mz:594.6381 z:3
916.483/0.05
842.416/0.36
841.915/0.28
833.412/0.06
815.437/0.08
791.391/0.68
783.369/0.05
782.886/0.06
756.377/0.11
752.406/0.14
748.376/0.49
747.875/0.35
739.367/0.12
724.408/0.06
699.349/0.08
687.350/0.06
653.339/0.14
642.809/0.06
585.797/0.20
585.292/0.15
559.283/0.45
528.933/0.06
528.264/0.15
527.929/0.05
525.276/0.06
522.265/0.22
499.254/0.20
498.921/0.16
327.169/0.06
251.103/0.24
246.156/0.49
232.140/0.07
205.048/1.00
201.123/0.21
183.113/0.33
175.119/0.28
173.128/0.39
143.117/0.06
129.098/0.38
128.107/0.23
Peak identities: {"y1": 175.119, "y2": 246.156, "y4": 522.265, "y6": 756.377, "y9++": 585.292, "y10++": 642.809, "y11++": 699.349, "y12++": 747.875, "y12+++": 498.921, "y13++": 791.391, "y13+++": 527.929, "y14++": 841.915, "b2": 201.123, "y13-NH3++": 782.886, "b2-H2O": 183.113, "a2": 173.128, "y12+++ isotope": 499.254, "y9++ isotope": 585.797, "y12++ isotope": 748.376, "y14++ isotope": 842.416}
Candidates, best first:
1. VTSPLDREQPHFEAR, probability 99%
Modified residues: none
Monoisotopic mass: 1780.8856 Da
Mass error: +3.8 ppm
Matched intensity: 59%
Cleavages seen: 10 of 14
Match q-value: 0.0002
Protein match: DNA-directed RNA polymerase subunit beta (PF1564, Q8U0M3)

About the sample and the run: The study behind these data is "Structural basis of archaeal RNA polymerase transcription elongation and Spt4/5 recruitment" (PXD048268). Species: Pyrococcus furiosus. The sample: material: His-tag affinity eluate from cell lysate; genotype: His-tagged rpoD (RNA polymerase subunit D); treatment: pulldown bait: His-tagged RNA polymerase; time: 12 hours growth; medium: half-strength SME with yeast extract, peptone, pyruvate; setting: 95 °C, anaerobic. Protease used: trypsin. MS used: Q Exactive HF.